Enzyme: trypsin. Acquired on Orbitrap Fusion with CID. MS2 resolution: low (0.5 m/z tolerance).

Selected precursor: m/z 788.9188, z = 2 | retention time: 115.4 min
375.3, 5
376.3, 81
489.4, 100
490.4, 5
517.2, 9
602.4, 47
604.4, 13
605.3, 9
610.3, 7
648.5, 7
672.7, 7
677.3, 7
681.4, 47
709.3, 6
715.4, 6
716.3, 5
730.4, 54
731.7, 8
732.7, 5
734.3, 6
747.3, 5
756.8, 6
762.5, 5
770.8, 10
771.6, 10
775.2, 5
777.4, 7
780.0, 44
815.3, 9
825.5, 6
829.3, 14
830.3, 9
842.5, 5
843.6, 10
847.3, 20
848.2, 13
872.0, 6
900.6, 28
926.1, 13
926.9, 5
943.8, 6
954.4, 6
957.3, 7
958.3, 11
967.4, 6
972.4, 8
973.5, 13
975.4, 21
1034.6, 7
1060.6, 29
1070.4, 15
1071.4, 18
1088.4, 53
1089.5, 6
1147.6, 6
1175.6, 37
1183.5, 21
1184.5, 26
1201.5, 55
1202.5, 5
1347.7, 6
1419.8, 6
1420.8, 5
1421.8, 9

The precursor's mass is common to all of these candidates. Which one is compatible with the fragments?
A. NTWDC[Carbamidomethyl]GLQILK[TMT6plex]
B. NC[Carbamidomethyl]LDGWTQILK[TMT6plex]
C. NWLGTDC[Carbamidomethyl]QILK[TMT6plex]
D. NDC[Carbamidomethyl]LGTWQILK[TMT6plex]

Option A. Totals of matched b and y ions: 16 for A, 9 for B, 9 for C and 10 for D.

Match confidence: 99%
Fragment assignments:
m/z 376.3: y(1)
m/z 489.4: y(2)
m/z 602.4: y(3)
m/z 730.4: y(4)
m/z 843.6: y(5)
m/z 900.6: y(6)
m/z 1060.6: y(7)
m/z 1175.6: y(8)
m/z 681.4: y(9)^2
m/z 517.2: b(4)
m/z 677.3: b(5)
m/z 734.3: b(6)
m/z 847.3: b(7)
m/z 975.4: b(8)
m/z 1088.4: b(9)
m/z 1201.5: b(10)
m/z 829.3: b(7)-H2O
m/z 957.3: b(8)-H2O
m/z 958.3: b(8)-NH3
m/z 1070.4: b(9)-H2O
m/z 1071.4: b(9)-NH3
m/z 1183.5: b(10)-H2O
m/z 1184.5: b(10)-NH3
m/z 780.0: prec-H2O^2
m/z 490.4: y(2) 13C
m/z 830.3: b(7)-H2O 13C
m/z 848.2: b(7) 13C
m/z 1089.5: b(9) 13C
m/z 1202.5: b(10) 13C